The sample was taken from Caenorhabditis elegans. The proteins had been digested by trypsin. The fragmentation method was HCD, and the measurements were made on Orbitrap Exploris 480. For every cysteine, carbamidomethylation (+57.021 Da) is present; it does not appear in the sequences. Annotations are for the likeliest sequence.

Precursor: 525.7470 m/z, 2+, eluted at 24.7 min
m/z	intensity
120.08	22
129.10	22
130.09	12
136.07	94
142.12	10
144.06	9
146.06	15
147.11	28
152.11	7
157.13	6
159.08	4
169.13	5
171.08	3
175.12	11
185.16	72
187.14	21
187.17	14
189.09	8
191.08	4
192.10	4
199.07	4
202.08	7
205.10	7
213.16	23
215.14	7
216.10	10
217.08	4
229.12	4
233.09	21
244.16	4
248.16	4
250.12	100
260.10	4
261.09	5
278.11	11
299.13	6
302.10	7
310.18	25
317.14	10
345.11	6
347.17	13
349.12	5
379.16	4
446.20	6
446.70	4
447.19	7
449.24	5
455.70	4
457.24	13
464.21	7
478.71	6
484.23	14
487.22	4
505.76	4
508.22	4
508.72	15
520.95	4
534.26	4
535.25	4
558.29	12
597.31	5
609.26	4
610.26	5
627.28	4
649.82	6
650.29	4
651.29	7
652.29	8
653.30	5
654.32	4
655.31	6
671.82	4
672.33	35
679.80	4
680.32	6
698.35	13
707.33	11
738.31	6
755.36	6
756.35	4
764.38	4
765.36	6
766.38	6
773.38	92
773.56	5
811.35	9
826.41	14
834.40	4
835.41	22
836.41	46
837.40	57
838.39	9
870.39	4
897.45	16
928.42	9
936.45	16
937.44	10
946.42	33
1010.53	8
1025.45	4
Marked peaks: {"147.11": "y1 +K", "310.18": "y2 +Y", "457.24": "y3 +F", "558.29": "y4 +T", "672.33": "y5 +N", "773.38": "y6 +T", "936.45": "y7 +Y", "278.11": "b2 +NY", "379.16": "b3 +T", "129.10": "y1-H2O", "130.09": "y1-NH3", "654.32": "y5-H2O", "655.31": "y5-NH3", "755.36": "y6-H2O", "756.35": "y6-NH3", "260.10": "b2-H2O", "261.09": "b2-NH3", "250.12": "a2", "299.13": "int(TNT-H2O)", "317.14": "int(TNT)", "464.21": "int(TNTF)", "120.08": "immonium F", "136.07": "immonium Y"}
Proposed peptides:
1) NYTNTFYK: 99%
PTMs: none
Theoretical neutral mass: 1049.4818 Da
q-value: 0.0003
Protein match: Arf-GAP with ANK repeat and PH domain-containing protein cnt-1 (cnt-1, Q9XXH8)
Taxon: Caenorhabditis elegans